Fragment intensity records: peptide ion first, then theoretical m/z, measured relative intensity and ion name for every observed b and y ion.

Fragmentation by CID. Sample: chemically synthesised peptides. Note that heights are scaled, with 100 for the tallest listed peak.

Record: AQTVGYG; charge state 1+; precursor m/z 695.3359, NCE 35
200.103:1 b2+
239.103:3 y2+
296.124:3 y3+
301.151:4 b3+
395.193:12 y4+
400.219:17 b4+
457.241:19 b5+
496.240:27 y5+
620.304:100 b6+

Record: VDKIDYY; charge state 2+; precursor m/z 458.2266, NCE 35
182.081:59 y1+
215.103:22 b2+
343.198:5 b3+
345.145:34 y2+
367.690:6 b6++
571.309:25 b5+
573.255:4 y4+
701.350:59 y5+
734.372:100 b6+
816.377:43 y6+

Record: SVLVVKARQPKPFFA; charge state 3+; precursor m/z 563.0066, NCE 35
187.108:5 b2+
237.123:2 y2+
300.192:6 b3+
399.260:3 b4+
427.285:3 b8++
481.245:8 y4+
491.314:3 b9++
495.780:3 y8++
498.329:2 b5+
531.298:10 y9++
539.840:6 b10++
595.346:8 y10++
603.888:2 b11++
644.880:23 y11++
694.414:22 y12++
697.461:1 b7+
706.392:19 y6+
725.948:13 b13++
750.956:100 y13++
799.482:16 b14++
800.490:4 y14++

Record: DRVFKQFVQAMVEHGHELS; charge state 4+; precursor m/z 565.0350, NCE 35
219.134:2 y2+
387.716:2 b6++
446.215:1 y12+++
461.251:3 b7++
510.785:24 b8++
518.272:5 b4+
519.737:3 y9++
526.941:2 b13+++
537.924:10 y14+++
542.257:3 y5+
555.256:3 y10++
572.628:3 b14+++
574.814:1 b9++
610.333:3 b10++
619.285:2 y11++
629.645:1 y16+++
637.321:24 b16+++
646.367:9 b5+
662.668:2 y17+++
668.819:6 y12++
675.853:3 b11++
679.316:3 y6+
680.335:100 b17+++
718.030:22 b18+++
725.387:3 b12++
742.354:3 y13++
774.426:2 b6+
789.909:3 b13++
806.383:1 y14++
858.438:1 b14++
886.949:1 b15++

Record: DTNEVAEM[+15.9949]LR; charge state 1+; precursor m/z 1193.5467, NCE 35
435.238:4 y3+
630.273:1 b6+
734.387:11 y6+
759.316:3 b7+
863.429:2 y7+
906.351:2 b8+
977.472:2 y8+
1019.435:3 b9+
1078.520:100 y9+

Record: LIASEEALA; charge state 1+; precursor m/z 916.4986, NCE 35
514.287:2 b5+
619.293:2 y6+
643.330:9 b6+
690.330:3 y7+
714.367:64 b7+
803.415:1 y8+
827.451:100 b8+

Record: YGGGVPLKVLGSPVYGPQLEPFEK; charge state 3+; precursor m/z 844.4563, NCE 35
276.155:1 y2+
335.135:1 b4+
423.224:3 y3+
434.203:18 b5+
492.797:1 b10++
494.261:25 y8++
520.277:40 y4+
521.308:10 b11++
522.772:13 y9++
531.256:2 b6+
564.824:2 b12++
604.303:33 y10++
613.351:5 b13++
644.340:3 b7+
649.319:25 y5+
653.838:12 y11++
662.885:16 b14++
702.364:66 y12++
744.417:26 b15++
745.880:8 y13++
762.403:15 y6+
772.927:33 b16++
774.391:16 y14++
821.454:4 b17++
830.933:5 y15++
871.504:5 b9+
880.467:2 y16++
885.483:6 b18++
890.462:3 y7+
942.025:22 b19++
944.514:4 y17++
984.588:10 b10+
987.515:49 y8+
1001.056:2 y18++
1006.546:63 b20++
1041.609:8 b11+
1044.536:64 y9+
1049.583:100 y19++
1055.073:10 b21++
1099.117:2 y20++
1127.628:2 y21++
1128.641:32 b12+
1156.138:3 y22++
1184.649:4 y23++
1193.128:14 b23++
1207.599:27 y10+
1306.668:5 y11+
1324.762:16 b14+
1403.721:6 y12+
1487.826:5 b15+
1544.847:7 b16+

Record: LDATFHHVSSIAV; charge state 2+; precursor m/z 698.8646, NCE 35
461.233:8 b8++
476.271:2 y5+
498.767:8 y9++
504.749:4 b9++
548.271:14 b5+
575.340:3 y6+
584.809:11 y11++
604.807:37 b11++
640.325:100 b12++
642.323:4 y12++
685.330:2 b6+
712.399:2 y7+
822.389:3 b7+
849.458:3 y8+
921.458:9 b8+
996.526:2 y9+
1008.490:4 b9+
1095.522:2 b10+
1168.611:4 y11+
1208.606:2 b11+

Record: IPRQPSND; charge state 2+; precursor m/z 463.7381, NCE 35
211.144:3 b2+
248.088:8 y2+
335.120:1 y3+
340.198:3 b6++
367.245:3 b3+
397.219:22 b7++
407.196:100 y7++
432.173:16 y4+
495.304:16 b4+
560.231:2 y5+
592.357:2 b5+
679.389:12 b6+
716.332:14 y6+
793.432:1 b7+
813.385:23 y7+

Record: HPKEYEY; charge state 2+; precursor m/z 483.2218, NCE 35
182.081:11 y1+
235.119:6 b2+
246.632:3 b4++
311.124:1 y2+
328.164:2 b5++
392.685:18 b6++
414.692:11 y6++
474.187:100 y3+
492.257:2 b4+
603.230:10 y4+
655.320:6 b5+
731.325:4 y5+
784.362:16 b6+
828.377:34 y6+